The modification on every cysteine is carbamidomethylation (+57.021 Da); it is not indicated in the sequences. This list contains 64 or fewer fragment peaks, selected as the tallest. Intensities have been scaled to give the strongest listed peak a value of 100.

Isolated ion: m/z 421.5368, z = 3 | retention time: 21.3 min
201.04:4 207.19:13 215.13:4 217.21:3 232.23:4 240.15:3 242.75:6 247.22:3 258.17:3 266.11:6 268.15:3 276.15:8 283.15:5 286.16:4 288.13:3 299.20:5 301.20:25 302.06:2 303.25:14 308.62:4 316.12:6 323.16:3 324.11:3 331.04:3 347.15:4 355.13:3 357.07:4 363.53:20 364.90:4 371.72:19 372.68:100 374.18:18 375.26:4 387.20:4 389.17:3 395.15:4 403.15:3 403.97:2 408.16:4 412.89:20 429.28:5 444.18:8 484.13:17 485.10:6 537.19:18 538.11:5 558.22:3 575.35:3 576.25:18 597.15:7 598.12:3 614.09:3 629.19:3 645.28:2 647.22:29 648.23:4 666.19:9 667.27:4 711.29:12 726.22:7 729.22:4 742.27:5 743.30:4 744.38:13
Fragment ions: 207.19 b3++ | 266.11 b2 | 303.25 y3 | 363.53 b6++ | 374.18 y4 | 375.26 y4 iso1 | 484.13 b4 | 485.10 b4 iso1 | 537.19 y5 | 538.11 y5 iso1 | 597.15 b5 | 598.12 b5 iso1 | 666.19 y6 | 667.27 y6 iso1 | 726.22 b6
Peptide matches:
1. HQM(+15.99)ALEYAAGR - 0.99
PTMs: oxidation on M3 | Elemental formula: C53H83N17O17S | Matched intensity: 28% | Backbone bonds with an ion: 7 of 10 | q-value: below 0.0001 | Taxon: Bacillus subtilis | Observed mass: 1261.589 Da

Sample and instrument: Sample species: Bacillus subtilis subsp. subtilis NCIB 3610 = ATCC 6051 = DSM 10. Conditions of this sample: strain: NCIB 3610; material: pellicle biofilm cells; time: 28 h. Protein cleavage by trypsin. Fragmentation type: HCD. Fragment tolerance: 0.5 m/z.